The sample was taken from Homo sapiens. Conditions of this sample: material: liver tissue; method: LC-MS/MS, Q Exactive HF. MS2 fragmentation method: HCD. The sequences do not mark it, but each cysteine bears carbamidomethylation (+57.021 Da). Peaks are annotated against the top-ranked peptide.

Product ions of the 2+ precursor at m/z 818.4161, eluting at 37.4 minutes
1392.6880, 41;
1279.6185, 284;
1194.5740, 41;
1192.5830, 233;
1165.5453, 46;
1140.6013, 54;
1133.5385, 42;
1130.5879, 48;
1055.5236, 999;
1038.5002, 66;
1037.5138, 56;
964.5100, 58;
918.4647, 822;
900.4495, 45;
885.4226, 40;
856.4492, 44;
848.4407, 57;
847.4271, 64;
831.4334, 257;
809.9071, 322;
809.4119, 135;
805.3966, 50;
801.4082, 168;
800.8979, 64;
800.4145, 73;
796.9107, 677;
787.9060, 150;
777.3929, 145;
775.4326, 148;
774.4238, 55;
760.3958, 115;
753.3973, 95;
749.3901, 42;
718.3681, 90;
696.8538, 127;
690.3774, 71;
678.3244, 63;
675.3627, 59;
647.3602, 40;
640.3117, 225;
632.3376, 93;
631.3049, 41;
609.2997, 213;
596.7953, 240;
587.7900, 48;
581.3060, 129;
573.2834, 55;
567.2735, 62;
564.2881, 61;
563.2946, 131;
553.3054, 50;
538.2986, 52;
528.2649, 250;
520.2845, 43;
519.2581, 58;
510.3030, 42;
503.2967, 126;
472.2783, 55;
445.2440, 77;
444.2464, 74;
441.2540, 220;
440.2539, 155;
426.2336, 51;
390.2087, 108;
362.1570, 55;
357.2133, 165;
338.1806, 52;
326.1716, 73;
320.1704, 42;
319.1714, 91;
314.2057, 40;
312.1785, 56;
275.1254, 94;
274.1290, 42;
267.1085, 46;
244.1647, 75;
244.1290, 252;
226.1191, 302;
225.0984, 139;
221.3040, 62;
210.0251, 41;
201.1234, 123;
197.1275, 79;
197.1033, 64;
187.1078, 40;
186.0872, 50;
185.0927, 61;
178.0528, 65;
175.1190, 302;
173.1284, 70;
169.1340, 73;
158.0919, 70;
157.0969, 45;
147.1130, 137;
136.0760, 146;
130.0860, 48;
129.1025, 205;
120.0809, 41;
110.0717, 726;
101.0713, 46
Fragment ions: 1055.5236 y10; 918.4647 y9; 110.0717 imm. H; 809.9071 precursor-17^2; 175.1190 y1; 226.1191 b2-18; 1279.6185 y12; 831.4334 y8; 244.1290 b2; 528.2649 y10^2; 596.7953 y11^2; 1192.5830 y11; 640.3117 y12^2; 357.2133 b3; 225.0984 int SH; 809.4119 precursor-18^2; 563.2946 b5-18; 581.3060 b5; 696.8538 y13^2; 503.2967 y5; 201.1234 int LS; 760.3958 y7; 390.2087 y4; 753.3973 y14^2; 275.1254 int HH; 632.3376 y6; 319.1714 y3; 718.3681 b6; 444.2464 b4; 158.0919 y1-17; 173.1284 int LS-28; 1038.5002 y10-17; 197.1033 int SH-28; 567.2735 b10^2; 519.2581 y10-18^2; 1037.5138 y10-18; 362.1570 int SHH; 338.1806 int LSH; 426.2336 b4-18; 805.3966 b7; 587.7900 y11-18^2; 101.0713 imm. Q; 900.4495 y9-18; 1133.5385 b10; 320.1704 int LSH-18; 1392.6880 y13; 631.3049 y12-18^2; 314.2057 int LLS
Interpretation: [Carbamyl]-SLLSHHSAQELAGSR
Confidence in the match: very strong, 99%
Mods: carbamylation on the N-terminus | Error: +3.2 ppm | Explained intensity: 64% | Bond coverage: 13 of 14 | Taxon: Homo sapiens | Order not shown by the fragments: G13-S14